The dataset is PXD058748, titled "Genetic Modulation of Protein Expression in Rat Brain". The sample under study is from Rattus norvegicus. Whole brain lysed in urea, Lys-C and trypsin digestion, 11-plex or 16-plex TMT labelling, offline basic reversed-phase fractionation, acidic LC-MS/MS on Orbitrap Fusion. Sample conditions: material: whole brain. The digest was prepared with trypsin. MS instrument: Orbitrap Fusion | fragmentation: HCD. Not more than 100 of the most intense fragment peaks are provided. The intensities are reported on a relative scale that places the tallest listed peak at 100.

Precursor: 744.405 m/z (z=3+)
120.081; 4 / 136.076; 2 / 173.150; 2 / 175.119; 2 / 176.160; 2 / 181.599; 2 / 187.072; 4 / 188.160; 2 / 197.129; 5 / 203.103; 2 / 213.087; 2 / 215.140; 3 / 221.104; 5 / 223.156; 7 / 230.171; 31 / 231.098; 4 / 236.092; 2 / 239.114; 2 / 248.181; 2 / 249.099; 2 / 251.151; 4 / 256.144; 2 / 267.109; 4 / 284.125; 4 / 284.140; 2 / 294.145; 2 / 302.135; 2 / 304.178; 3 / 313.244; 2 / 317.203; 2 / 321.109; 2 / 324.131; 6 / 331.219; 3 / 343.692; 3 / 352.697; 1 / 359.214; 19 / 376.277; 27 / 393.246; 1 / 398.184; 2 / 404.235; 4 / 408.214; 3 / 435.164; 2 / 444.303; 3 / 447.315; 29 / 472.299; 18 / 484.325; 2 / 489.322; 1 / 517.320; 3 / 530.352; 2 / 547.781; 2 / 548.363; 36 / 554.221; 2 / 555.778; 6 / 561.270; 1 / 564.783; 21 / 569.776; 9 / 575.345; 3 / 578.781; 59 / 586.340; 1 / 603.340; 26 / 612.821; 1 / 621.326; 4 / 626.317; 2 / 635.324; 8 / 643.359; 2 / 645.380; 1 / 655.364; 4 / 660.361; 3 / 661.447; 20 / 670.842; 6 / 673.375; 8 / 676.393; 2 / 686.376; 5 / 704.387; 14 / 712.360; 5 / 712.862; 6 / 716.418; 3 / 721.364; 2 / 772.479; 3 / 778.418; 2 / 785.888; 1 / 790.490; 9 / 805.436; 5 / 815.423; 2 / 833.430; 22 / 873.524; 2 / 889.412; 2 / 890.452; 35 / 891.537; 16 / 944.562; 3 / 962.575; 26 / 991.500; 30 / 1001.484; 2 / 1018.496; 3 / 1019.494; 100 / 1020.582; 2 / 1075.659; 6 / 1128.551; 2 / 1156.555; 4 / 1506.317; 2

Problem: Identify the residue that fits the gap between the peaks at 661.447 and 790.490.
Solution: The residue matching the gap of 129.043 is glutamate (E), residue mass 129.043.

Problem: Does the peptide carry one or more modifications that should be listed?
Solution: Yes (a TMT 6/10/11-plex tag on the N-terminus and a TMT 6/10/11-plex tag on K16).

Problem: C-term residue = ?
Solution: Lysine, K.

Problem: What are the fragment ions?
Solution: 376.28 [y1] | 447.32 [y2] | 548.36 [y3] | 661.45 [y4] | 790.49 [y5] | 891.54 [y6] | 962.58 [y7] | 1075.66 [y8] | 359.21 [b1] | 472.30 [b2] | 603.34 [b3] | 704.39 [b4] | 833.43 [b5] | 890.45 [b6] | 1019.49 [b7] | 1156.56 [b8] | 578.78 [b8^2+] | 635.32 [b9^2+] | 670.84 [b10^2+] | 721.36 [b11^2+] | 785.89 [b12^2+] | 530.35 [y3-H2O] | 772.48 [y5-H2O] | 873.52 [y6-H2O] | 944.56 [y7-H2O] | 686.38 [b4-H2O] | 815.42 [b5-H2O] | 1001.48 [b7-H2O] | 569.78 [b8-H2O^2+] | 626.32 [b9-H2O^2+] | 712.36 [b11-H2O^2+] | 444.30 [a2] | 575.35 [a3] | 676.39 [a4] | 805.44 [a5] | 991.50 [a7] | 187.07 [internal EG] | 197.13 [internal IT-H2O] | 203.10 [internal TE-CO] | 213.09 [internal TE-H2O] | 215.14 [internal IT] | 223.16 [internal HI-CO] | 231.10 [internal TE] | 239.11 [internal EH-CO] | 249.10 [internal EH-H2O] | 251.15 [internal HI] | 267.11 [internal EH] | 284.13 [internal ATE-H2O] | 302.14 [internal ATE] | 324.13 [internal GEH] | 230.17 [whole tag] | 712.86 [b11-H2O^2+ isotope]

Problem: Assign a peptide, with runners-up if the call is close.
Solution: (tmt)-ELMTEGEHIATEITAK(tmt) (confident, 99%)

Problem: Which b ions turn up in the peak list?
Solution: b1, b2, b3, b4, b5, b6, b7, b8, b9, b10, b11 and b12.

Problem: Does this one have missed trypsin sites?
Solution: It has none.

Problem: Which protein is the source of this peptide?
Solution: Rho GTPase-activating protein 5 (Arhgap5, A6HBI5), residues 899 to 914.